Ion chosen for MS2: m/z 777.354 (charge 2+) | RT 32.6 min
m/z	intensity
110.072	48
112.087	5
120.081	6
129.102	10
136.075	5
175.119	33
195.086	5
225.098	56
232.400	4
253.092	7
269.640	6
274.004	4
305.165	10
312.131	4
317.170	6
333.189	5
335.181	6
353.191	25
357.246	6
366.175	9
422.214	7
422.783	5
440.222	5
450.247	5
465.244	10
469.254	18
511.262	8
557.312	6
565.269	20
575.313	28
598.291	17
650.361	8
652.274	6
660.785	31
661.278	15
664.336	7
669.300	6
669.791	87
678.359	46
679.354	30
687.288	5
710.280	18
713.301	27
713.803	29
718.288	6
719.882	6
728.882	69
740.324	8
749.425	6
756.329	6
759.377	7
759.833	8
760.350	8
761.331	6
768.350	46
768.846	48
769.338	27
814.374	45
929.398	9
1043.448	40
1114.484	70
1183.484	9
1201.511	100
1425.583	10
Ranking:
1. KSHSANDSEEFFR | firm
Modified residues: none
Matched intensity: 66%
Backbone bonds with an ion: 10 of 12
Protein: Uncharacterized protein KIAA0930 (KIAA0930, Q6ICG6)
Residues: 321-333
Measured neutral mass: 1552.693 Da
Order taken from the database: S8-E9
What each peak is:
110.072	48	Imm-H
112.087	5	Imm-R-NH3
120.081	6	Imm-F
129.102	10	unassigned
136.075	5	unassigned
175.119	33	y1+
195.086	5	unassigned
225.098	56	int. SH
232.400	4	unassigned
253.092	7	unassigned
269.640	6	unassigned
274.004	4	unassigned
305.165	10	y2-NH3+
312.131	4	int. SHS
317.170	6	unassigned
333.189	5	unassigned
335.181	6	b3-H2O+
353.191	25	b3+
357.246	6	unassigned
366.175	9	unassigned
422.214	7	b4-H2O+
422.783	5	unassigned
440.222	5	b4+
450.247	5	unassigned
465.244	10	unassigned
469.254	18	y3+
511.262	8	b5+
557.312	6	unassigned
565.269	20	unassigned
575.313	28	unassigned
598.291	17	y4+
650.361	8	unassigned
652.274	6	unassigned
660.785	31	y11-H2O++
661.278	15	y11-NH3++
664.336	7	unassigned
669.300	6	unassigned
669.791	87	y11++
678.359	46	unassigned
679.354	30	unassigned
687.288	5	unassigned
710.280	18	unassigned
713.301	27	y12++
713.803	29	y12++ isotope
718.288	6	unassigned
719.882	6	unassigned
728.882	69	unassigned
740.324	8	b7+
749.425	6	unassigned
756.329	6	unassigned
759.377	7	unassigned
759.833	8	unassigned
760.350	8	unassigned
761.331	6	unassigned
768.350	46	p-H2O++
768.846	48	p-NH3++
769.338	27	unassigned
814.374	45	y6+
929.398	9	y7+
1043.448	40	y8+
1114.484	70	y9+
1183.484	9	y10-H2O+
1201.511	100	y10+
1425.583	10	y12+

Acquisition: The sample was sourced from Homo sapiens. Cleavage enzyme: trypsin. Method used for fragmentation: HCD.